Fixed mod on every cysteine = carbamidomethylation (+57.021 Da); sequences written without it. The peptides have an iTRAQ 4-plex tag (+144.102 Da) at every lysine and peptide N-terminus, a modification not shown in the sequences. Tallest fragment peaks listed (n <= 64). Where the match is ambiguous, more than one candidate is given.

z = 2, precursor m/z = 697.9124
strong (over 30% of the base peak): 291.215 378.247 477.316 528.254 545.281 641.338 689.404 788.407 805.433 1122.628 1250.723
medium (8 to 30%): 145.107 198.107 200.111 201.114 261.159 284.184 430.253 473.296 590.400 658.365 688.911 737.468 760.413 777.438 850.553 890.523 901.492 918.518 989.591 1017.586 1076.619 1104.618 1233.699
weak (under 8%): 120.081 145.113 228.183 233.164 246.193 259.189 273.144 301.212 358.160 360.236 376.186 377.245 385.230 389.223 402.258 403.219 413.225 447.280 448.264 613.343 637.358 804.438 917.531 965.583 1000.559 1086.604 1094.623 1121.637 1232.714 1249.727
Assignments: immonium F = 120.081 | internal LF-CO = 233.164 | internal LF = 261.159 | y1 = 291.215 | b1 = 301.212 | internal EDL = 358.160 | y2-H2O = 360.236 | internal DLF = 376.186 | y2 = 378.247 | a2 = 402.258 | b5^2 = 403.219 | b2-NH3 = 413.225 | b2 = 430.253 | y3 = 477.316 | b3-NH3 = 528.254 | b3 = 545.281 | y4 = 590.400 | b4-NH3 = 641.338 | b4 = 658.365 | precursor-H2O^2 = 688.911 | precursor-NH3^2 = 689.404 | y5 = 737.468 | a5 = 777.438 | b5-NH3 = 788.407 | b5 = 805.433 | y6 = 850.553 | a6 = 890.523 | b6-NH3 = 901.492 | b6 = 918.518 | y7 = 965.583 | a7 = 989.591 | b7-NH3 = 1000.559 | b7 = 1017.586 | y8-H2O = 1076.619 | b8-H2O = 1086.604 | y8 = 1094.623 | b8 = 1104.618
First choice: REDLFIVSK - 99%
PTMs: only the fixed ones | Calculated monoisotopic mass: 1393.8173 Da | Bonds covered: 8 of 8 | Measured neutral mass: 1393.810 Da | Order not shown by the fragments: none

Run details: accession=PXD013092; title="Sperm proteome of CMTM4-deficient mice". This one is from Mus musculus. The sample: material: sperm; itraq mix: Cmtm4 knockout and wild type. Proteolysis: trypsin. Mass spectrometer used: Q Exactive.